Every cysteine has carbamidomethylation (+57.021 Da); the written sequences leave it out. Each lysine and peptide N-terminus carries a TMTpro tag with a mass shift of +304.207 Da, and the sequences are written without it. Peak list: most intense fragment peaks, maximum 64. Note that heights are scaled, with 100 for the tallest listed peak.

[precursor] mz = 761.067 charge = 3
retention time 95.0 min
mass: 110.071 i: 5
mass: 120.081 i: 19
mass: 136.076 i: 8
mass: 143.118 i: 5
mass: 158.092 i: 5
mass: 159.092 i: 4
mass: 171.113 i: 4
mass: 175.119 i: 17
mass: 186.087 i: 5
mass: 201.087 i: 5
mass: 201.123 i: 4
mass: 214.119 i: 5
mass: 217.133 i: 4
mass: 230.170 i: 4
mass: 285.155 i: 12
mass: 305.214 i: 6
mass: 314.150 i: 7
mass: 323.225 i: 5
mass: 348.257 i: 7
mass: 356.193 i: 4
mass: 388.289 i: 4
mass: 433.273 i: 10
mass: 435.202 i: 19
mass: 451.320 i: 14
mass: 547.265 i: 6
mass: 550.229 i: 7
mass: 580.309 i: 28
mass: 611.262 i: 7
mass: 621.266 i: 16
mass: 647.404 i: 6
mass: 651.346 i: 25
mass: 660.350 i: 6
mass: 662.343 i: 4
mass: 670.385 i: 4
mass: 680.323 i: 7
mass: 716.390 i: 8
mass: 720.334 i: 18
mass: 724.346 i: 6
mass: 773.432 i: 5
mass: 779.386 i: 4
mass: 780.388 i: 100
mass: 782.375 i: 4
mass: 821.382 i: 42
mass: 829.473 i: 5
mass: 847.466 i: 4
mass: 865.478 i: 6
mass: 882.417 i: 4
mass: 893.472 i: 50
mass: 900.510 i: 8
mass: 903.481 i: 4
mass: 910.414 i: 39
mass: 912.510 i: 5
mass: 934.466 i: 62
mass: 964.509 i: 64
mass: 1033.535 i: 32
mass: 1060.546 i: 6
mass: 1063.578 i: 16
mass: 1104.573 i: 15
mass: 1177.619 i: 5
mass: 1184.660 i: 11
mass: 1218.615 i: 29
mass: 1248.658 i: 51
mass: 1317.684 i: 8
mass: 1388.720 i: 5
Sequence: QM(+15.99)AEIAVNAVLTVADMER (almost certain)
Modified residues: oxidation on M2 | Calculated mass: 2280.1778 Da | Share of listed intensity explained: 78% | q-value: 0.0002 | Source protein: T-complex protein 1 subunit epsilon (Cct5, Q68FQ0) | Residues: 184-201 | Neutral mass: 2280.179 Da | Order not fixed by the main ion series: M16-E17
Labelled peaks:
- 143.118: int. AV-28
- 158.092: y1-17
- 171.113: int. AV
- 175.119: y1
- 186.087: int. NA
- 201.087: int. AE
- 201.123: int. TV
- 214.119: int. VN
- 285.155: int. AVN
- 305.214: whole tag
- 356.193: int. AVNA
- 433.273: b1
- 435.202: y3
- 550.229: y4
- 580.309: b2
- 621.266: y5
- 651.346: b3
- 716.390: b4-64
- 720.334: y6
- 780.388: b4
- 821.382: y7
- 829.473: b5-64
- 865.478: a5
- 893.472: b5
- 900.510: b6-64
- 934.466: y8
- 964.509: b6
- 1033.535: y9
- 1063.578: b7
- 1104.573: y10
- 1177.619: b8
- 1184.660: b9-64
- 1218.615: y11
- 1248.658: b9
- 1317.684: y12
- 1388.720: y13
Probably mixed in: MEDTEPFSAELLSAM(+15.99)MR, 3+, precursor 760.03. Ions: y5 611.262, b3 680.323, y6 724.346, b5 910.414

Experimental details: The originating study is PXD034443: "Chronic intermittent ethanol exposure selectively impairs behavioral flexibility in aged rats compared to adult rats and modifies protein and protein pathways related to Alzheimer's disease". The sample originates from Rattus norvegicus. Sample details: material: hippocampus; time: aged (70 weeks old at start); tmt mix: ethanol gavage and water gavage rats; fraction: 24. Protease: trypsin. Tandem mass spectra were obtained on Q Exactive HF.